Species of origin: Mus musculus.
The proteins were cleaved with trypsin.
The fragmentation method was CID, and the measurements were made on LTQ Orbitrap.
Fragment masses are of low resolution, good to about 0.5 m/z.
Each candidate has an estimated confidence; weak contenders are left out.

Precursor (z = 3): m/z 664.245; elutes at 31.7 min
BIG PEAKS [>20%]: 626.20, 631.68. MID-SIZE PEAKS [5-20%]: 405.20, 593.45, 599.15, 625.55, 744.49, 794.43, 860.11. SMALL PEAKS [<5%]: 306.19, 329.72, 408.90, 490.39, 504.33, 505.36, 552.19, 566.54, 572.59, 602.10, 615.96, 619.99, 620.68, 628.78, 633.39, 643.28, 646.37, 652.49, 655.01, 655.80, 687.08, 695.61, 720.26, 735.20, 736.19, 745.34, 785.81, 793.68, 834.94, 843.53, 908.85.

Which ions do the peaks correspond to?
{"y2 +MR": 306.19, "y3 +V": 405.20, "y4 +V": 504.33, "y12++": 720.26, "b5": 552.19, "b13++": 744.49, "b14++ +V": 793.68, "y8-H3PO4++": 408.90, "b13-H3PO4++": 695.61, "b16-H3PO4++": 860.11, "precursor-H3PO4+++": 631.68, "y4 isotope": 505.36}

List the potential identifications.
#1 AHEDVS(ph)EDNGS(ph)GEVVMR: almost certain